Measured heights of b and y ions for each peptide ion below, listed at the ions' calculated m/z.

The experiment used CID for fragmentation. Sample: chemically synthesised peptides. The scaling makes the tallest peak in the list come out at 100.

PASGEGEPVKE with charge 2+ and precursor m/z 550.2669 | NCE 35
169.097	12	b2
256.129	9	b3
276.155	39	y2
313.151	4	b4
375.224	18	y3
442.193	26	b5
466.222	3	y9 2+
472.277	72	y4
476.740	9	b10 2+
499.215	6	b6
501.741	13	y10 2+
601.319	5	y5
628.257	55	b7
658.341	36	y6
725.310	6	b8
787.383	7	y7
824.378	87	b9
844.405	21	y8
931.437	100	y9
952.473	13	b10
1002.474	25	y10

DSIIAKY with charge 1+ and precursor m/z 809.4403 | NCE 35
310.176	42	y2
316.150	63	b3
381.213	53	y3
429.234	79	b4
494.297	28	y4
500.271	100	b5
607.381	9	y5
628.366	50	b6
694.413	59	y6

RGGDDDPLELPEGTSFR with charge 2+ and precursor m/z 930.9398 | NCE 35
386.178	14	b4
501.205	21	b5
567.289	10	y5
616.232	87	b6
713.285	2	b7
793.384	5	y7
824.378	1	y15 2+
826.369	3	b8
843.884	2	b16 2+
906.468	14	y8
955.412	8	b9
1035.510	1	y9
1068.496	7	b10
1245.647	100	y11
1294.591	7	b12
1360.674	17	y12
1475.701	11	y13
1686.761	2	b16
1704.771	1	y16

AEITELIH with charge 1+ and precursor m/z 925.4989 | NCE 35
269.161	4	y2
314.171	7	b3
382.245	10	y3
415.219	5	b4
511.287	5	y4
544.261	25	b5
612.335	23	y5
657.345	100	b6
725.419	26	y6
770.429	43	b7

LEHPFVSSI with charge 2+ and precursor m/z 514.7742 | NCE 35
219.134	22	y2
239.126	3	b4 2+
243.134	9	b2
306.166	26	y3
362.195	4	b6 2+
380.193	20	b3
393.711	5	y7 2+
405.234	11	y4
449.227	100	b8 2+
458.232	45	y8 2+
477.246	9	b4
624.314	8	b5
649.356	17	y6
723.382	83	b6
786.414	8	y7
810.414	47	b7
897.446	53	b8
915.457	7	y8

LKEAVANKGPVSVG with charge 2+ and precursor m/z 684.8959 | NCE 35
242.186	11	b2
371.229	13	b3
379.214	5	y8 2+
414.732	3	y9 2+
442.266	13	b4
456.269	11	b9 2+
458.261	5	y5
499.785	5	y11 2+
504.795	3	b10 2+
515.282	13	y6
541.334	50	b5
554.330	42	b11 2+
564.306	8	y12 2+
597.846	45	b12 2+
612.372	29	b6
628.354	21	y13 2+
643.377	13	y7
647.380	100	b13 2+
726.414	13	b7
757.420	26	y8
828.457	66	y9
854.509	18	b8
911.531	11	b9
927.526	26	y10
998.563	26	y11
1107.652	26	b11
1127.605	42	y12

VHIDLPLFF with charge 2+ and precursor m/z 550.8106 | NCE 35
166.086	7	y1
313.155	26	y2
338.195	2	b6 2+
394.737	4	b7 2+
465.246	1	b4
468.271	100	b8 2+
523.292	29	y4
578.330	28	b5
675.382	1	b6
788.466	57	b7
935.535	36	b8

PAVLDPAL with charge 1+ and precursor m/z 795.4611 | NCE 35
268.166	8	b3
300.192	9	y3
381.250	6	b4
415.219	7	y4
496.277	100	b5
528.303	4	y5
593.329	3	b6
627.371	3	y6
664.366	19	b7

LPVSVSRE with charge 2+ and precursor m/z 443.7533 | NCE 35
211.144	15	b2
304.162	1	y2
310.213	10	b3
338.685	8	y6 2+
370.227	7	b7 2+
387.211	100	y7 2+
391.194	13	y3
397.245	4	b4
490.262	12	y4
496.313	3	b5
577.294	41	y5
676.362	34	y6
739.446	1	b7
773.415	9	y7

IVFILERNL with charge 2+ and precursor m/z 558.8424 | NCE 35
213.160	27	b2
246.145	11	y2
360.228	25	b3
379.232	1	y6 2+
402.246	19	y3
436.274	7	b7 2+
452.766	37	y7 2+
473.312	41	b4
493.295	68	b8 2+
502.300	10	y8 2+
531.289	66	y4
586.396	32	b5
644.373	57	y5
715.439	13	b6
757.457	26	y6
871.540	34	b7
904.525	100	y7
985.583	17	b8
1003.594	2	y8

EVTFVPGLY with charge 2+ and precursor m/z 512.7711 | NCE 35
182.081	16	y1
229.118	2	b2
295.165	2	y2
330.166	1	b3
449.239	100	y4
477.234	4	b4
548.308	10	y5
576.303	82	b5
730.377	2	b7
796.424	2	y7
843.461	37	b8

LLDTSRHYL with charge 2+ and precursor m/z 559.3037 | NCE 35
227.175	7	b2
295.165	12	y2
342.202	5	b3
388.706	10	y6 2+
412.225	14	b7 2+
432.224	4	y3
443.250	3	b4
446.220	34	y7 2+
493.756	100	b8 2+
502.762	62	y8 2+
588.325	4	y4
675.357	8	y5
686.383	6	b6
776.405	15	y6
823.442	27	b7
891.432	36	y7
986.505	1	b8
1004.516	3	y8